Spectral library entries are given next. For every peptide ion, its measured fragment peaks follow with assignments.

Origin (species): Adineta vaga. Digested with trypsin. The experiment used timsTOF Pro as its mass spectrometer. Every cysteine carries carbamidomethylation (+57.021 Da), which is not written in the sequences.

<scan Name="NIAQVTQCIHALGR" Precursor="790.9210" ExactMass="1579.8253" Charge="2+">
<mz_values>200.143 228.134 232.140 282.144 299.172 313.189 316.197 329.180 345.226 382.206 399.236 410.205 416.261 427.230 481.278 498.303 509.275 510.271 526.297 528.276 536.295 553.321 577.810 578.311 609.340 610.331 627.347 632.836 633.326 641.840 660.341 666.406 668.846 677.358 711.329 733.900 734.402 737.882 738.383 755.406 781.914 782.407 826.435 915.432 937.475 937.514 954.469 954.497 1000.495 1028.522 1038.520 1055.541 1137.592 1138.581 1154.609 1165.576 1166.581 1236.604 1282.669 1336.685 1337.686 1349.698 1350.700 1353.705</mz_values>
<intensity_values>71 143 83 39 312 46 95 41 194 37 57 44 336 402 69 77 122 37 354 66 38 458 87 104 45 90 164 117 136 271 51 258 106 766 47 85 90 987 1000 54 86 335 455 67 48 47 53 372 41 73 94 836 42 65 476 77 87 65 219 38 46 71 73 224</intensity_values>
<ann>"a2" "b2" "y2" "b3-17" "b3" "int. IAQ" "" "int. QVT" "y3" "" "y4-17" "b4-17" "y4" "b4" "" "a5" "b5-17" "" "b5" "y9(2+)" "y5-17" "y5" "y10(2+)" "y10(2+) iso1" "b6-18" "" "b6" "y11-18(2+)" "y11-17(2+)" "y11(2+)" "" "y6" "y12-17(2+)" "y12(2+)" "" "y13(2+)" "y13(2+) iso1" "" "b7-17" "b7" "precursor-18(2+)" "precursor-17(2+)" "y7" "b8" "y8-17" "" "" "y8" "" "b9" "y9-17" "y9" "y10-17" "" "y10" "b10" "b10 iso1" "b11" "y11" "y12-17" "y12-17 iso1" "b12" "b12 iso1" "y12"</ann>
</scan>
Posterior probability: 99%

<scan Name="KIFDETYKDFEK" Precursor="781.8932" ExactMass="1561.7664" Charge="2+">
<mz_values>285.136 423.226 443.202 458.283 485.748 499.746 504.279 511.188 534.260 538.249 543.263 577.292 585.802 590.802 591.294 599.805 603.321 605.305 638.251 650.331 651.291 661.301 666.346 669.825 676.316 692.338 695.337 700.361 708.842 717.845 734.377 760.378 760.815 771.355 771.872 772.886 773.415 773.889 783.730 783.816 783.959 784.352 784.824 805.423 829.408 899.380 920.445 923.416 924.422 928.556 930.457 938.444 977.520 991.492 998.481 1012.443 1048.506 1059.499 1101.507 1140.563 1141.483 1149.553 1174.527 1321.593</mz_values>
<intensity_values>63 129 72 49 98 115 148 55 204 168 119 49 48 78 103 65 54 94 74 87 70 222 167 59 1000 244 55 54 53 326 86 66 60 59 95 309 70 323 85 73 106 121 111 102 179 75 189 55 108 49 255 86 57 82 78 87 141 103 55 75 84 113 137 193</intensity_values>
<ann>"" "y3" "" "" "" "" "b4" "" "" "y4" "" "" "" "" "" "" "" "" "" "" "" "y10(2+)" "y5" "" "" "" "" "" "b11(2+)" "y11(2+)" "b6" "" "" "" "" "precursor-18(2+)" "" "" "" "" "" "" "" "" "y6" "" "" "" "" "" "y7" "" "" "" "" "" "" "y8" "" "b9" "" "" "y9" "y10"</ann>
</scan>
Posterior probability: 99%

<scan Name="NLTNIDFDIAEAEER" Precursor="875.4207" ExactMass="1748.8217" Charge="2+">
<mz_values>216.098 228.135 301.188 304.160 311.170 314.169 329.181 339.164 425.214 426.198 427.186 433.174 433.205 443.225 444.210 456.255 504.240 511.287 528.317 539.282 556.310 559.322 574.251 607.267 633.280 637.287 654.310 671.337 680.311 704.322 736.817 753.349 761.856 762.361 793.358 801.378 814.882 817.405 819.382 823.398 844.894 854.870 857.899 858.395 866.414 866.911 866.946 877.083 877.369 877.416 877.752 880.488 932.430 1029.486 1044.526 1047.511 1079.499 1132.534 1133.027 1161.090 1194.523 1307.612 1421.658 1522.702</mz_values>
<intensity_values>69 190 69 56 170 49 255 62 245 73 70 51 288 340 118 65 367 118 224 164 679 51 55 68 307 59 116 190 62 675 50 53 155 206 62 96 88 445 64 54 86 50 59 161 204 400 59 307 191 351 282 63 485 48 116 60 410 52 122 53 1000 175 107 142</intensity_values>
<ann>"int. TN" "b2" "a3" "y2" "b3-18" "int. IAE" "b3" "" "b4-18" "b4-17" "" "" "y3" "b4" "int. TNID" "" "y4" "" "a5" "b5-17" "b5" "" "" "" "y5" "" "y11(2+)" "b6" "" "y6" "" "y13-17(2+)" "y13(2+)" "y13(2+) iso1" "" "b7-17" "" "y7" "" "" "" "" "" "" "precursor-18(2+)" "precursor-17(2+)" "" "" "" "" "" "" "y8" "b9-17" "" "" "y9" "" "" "" "y10" "y11" "y12" "y13"</ann>
</scan>
Posterior probability: 99%